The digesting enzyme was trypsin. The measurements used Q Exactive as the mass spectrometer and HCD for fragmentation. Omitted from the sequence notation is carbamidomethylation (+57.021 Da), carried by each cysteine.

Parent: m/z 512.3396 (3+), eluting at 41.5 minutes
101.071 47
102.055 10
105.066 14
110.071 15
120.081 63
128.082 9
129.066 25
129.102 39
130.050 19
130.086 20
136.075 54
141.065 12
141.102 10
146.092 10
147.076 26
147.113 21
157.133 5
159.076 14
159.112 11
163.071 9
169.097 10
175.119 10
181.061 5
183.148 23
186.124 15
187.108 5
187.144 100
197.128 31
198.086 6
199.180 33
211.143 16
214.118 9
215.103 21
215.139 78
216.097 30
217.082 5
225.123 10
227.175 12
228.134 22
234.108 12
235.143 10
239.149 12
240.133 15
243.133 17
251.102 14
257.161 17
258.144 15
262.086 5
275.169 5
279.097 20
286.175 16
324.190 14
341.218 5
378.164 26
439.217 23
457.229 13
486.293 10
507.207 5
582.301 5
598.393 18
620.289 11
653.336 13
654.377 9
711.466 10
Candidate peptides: {"ILNVQKKLPIIQK": "90%"}
Monoisotopic mass: 1533.9970 Da | Share of listed intensity explained: 21% | Neutral mass: 1533.997 Da | Residues the ladder does not order: V4-L8, P9-I11
Assigned peaks: y1 at 147.113; y2 at 275.169; y5 at 598.393; b2 at 227.175; b3 at 341.218; y1-18 at 129.102; y1-17 at 130.086; y2-18 at 257.161; y2-17 at 258.144; b3-17 at 324.190; a2 at 199.180; Imm-Q at 101.071